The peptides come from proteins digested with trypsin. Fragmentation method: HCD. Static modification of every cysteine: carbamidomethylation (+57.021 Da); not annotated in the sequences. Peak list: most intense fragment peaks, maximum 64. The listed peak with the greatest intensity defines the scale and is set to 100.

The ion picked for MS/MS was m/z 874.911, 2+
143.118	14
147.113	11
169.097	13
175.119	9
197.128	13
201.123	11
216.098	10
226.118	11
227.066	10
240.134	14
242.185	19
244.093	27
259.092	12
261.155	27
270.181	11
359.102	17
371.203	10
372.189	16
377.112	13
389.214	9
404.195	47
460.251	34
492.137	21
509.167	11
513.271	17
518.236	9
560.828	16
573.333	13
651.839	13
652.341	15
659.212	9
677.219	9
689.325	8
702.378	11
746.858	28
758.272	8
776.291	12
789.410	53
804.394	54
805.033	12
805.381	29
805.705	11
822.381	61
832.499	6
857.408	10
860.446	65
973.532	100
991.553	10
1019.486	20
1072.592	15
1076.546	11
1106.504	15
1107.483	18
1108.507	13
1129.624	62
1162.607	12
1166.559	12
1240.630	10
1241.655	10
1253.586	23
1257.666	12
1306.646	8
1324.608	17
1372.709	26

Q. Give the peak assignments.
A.
- 147.113: y1
- 216.098: internal DQ-CO
- 244.093: internal DQ
- 261.155: y2
- 270.181: internal GVL
- 359.102: b3-H2O
- 371.203: y3-H2O
- 372.189: y3-NH3
- 377.112: b3
- 389.214: y3
- 460.251: y4
- 492.137: b4
- 573.333: y5
- 659.212: b6-H2O
- 677.219: b6
- 702.378: y6
- 758.272: b7-H2O
- 776.291: b7
- 789.410: y7
- 860.446: y8
- 973.532: y9
- 1072.592: y10
- 1129.624: y11
- 1257.666: y12
- 1372.709: y13

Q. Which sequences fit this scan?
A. CSQ(deam)DQGVLASELAQNK
Confidence: 0.99

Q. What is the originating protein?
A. Coiled-coil domain-containing protein 86 (CCDC86, Q9H6F5), residues 127 to 142.

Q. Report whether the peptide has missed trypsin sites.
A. None were missed.